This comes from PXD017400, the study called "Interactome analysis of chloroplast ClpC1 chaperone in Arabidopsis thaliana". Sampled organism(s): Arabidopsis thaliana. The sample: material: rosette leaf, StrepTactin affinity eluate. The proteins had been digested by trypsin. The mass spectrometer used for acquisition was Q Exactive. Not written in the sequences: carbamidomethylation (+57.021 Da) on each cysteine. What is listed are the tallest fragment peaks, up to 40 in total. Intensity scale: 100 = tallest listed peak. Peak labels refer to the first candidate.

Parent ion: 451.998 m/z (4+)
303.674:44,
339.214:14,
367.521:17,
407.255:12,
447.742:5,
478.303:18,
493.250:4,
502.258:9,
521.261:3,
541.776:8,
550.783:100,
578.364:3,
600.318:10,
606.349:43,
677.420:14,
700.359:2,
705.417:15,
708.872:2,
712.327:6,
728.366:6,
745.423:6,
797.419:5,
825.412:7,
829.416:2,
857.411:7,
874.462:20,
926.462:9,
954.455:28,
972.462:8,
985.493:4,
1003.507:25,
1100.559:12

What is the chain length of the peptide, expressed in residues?
15 residues.

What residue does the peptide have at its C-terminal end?
Lysine, i.e. K.

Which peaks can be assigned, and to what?
367.521	y9^3
407.255	b3
447.742	precursor-NH3^4
493.250	y8-H2O^2
502.258	y8^2
541.776	y9-H2O^2
550.783	y9^2
600.318	y10^2
606.349	b5
677.420	a6
700.359	b12-NH3^2
705.417	b6
708.872	b12^2
712.327	PEEARE internal
745.423	y6
874.462	y7
985.493	y8-H2O
1003.507	y8
1100.559	y9

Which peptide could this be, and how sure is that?
LRHAQVPEEARELEK (almost certain, 99%)

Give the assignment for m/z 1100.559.
The ion at m/z 1100.559 is y9, corresponding to the last 9 residues (PEEARELEK), charge 1+.

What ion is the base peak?
m/z 550.783 represents y9^2, namely the last 9 residues (PEEARELEK), charge 2+.